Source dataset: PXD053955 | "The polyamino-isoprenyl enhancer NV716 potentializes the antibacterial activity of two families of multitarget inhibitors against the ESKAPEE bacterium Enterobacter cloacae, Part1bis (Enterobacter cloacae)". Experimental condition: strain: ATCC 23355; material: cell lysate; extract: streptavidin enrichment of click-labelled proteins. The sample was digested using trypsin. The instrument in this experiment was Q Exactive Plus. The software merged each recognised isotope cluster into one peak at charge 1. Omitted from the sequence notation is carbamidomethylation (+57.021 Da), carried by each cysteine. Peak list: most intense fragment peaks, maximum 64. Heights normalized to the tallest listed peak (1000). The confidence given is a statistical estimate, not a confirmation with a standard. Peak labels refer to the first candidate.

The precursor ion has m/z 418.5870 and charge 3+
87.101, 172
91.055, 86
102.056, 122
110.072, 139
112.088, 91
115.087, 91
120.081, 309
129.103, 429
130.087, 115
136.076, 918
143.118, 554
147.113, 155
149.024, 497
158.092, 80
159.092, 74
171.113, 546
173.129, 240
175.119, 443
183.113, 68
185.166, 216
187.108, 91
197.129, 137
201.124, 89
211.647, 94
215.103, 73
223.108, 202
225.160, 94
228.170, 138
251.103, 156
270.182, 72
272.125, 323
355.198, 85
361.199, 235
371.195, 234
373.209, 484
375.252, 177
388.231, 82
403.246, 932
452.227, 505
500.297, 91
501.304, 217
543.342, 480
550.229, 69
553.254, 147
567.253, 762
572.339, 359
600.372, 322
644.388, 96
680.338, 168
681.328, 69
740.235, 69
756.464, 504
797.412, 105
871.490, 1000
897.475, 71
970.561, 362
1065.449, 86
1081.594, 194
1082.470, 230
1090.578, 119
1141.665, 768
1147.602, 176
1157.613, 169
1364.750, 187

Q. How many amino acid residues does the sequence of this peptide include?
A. It has 12 residues.

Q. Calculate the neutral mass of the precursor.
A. First m/z − 1.00728, then × 3: 1252.739 Da.

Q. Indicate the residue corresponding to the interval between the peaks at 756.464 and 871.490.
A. The residue mass of aspartate (D) is 115.027, which matches the gap of 115.026.

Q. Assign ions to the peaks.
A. 147.113 y1 +K | 373.209 y3 +PE | 187.108 y3++ | 501.304 y4 +K | 600.372 y5 +V | 756.464 y7 +GV | 871.490 y8 +D | 970.561 y9 +V | 171.113 b2 +IG | 129.103 y1-H2O | 130.087 y1-NH3 | 355.198 y3-H2O | 143.118 a2 | 270.182 int GLV | 272.125 int VDG | 371.195 int VDGV | 102.056 imm E

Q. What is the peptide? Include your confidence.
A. IGLVDGVVKPEK
Probability: 0.99

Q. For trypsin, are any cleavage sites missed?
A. Count: 0.

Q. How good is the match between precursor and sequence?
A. A theoretical m/z of 418.5870 puts the error at +0.1 ppm.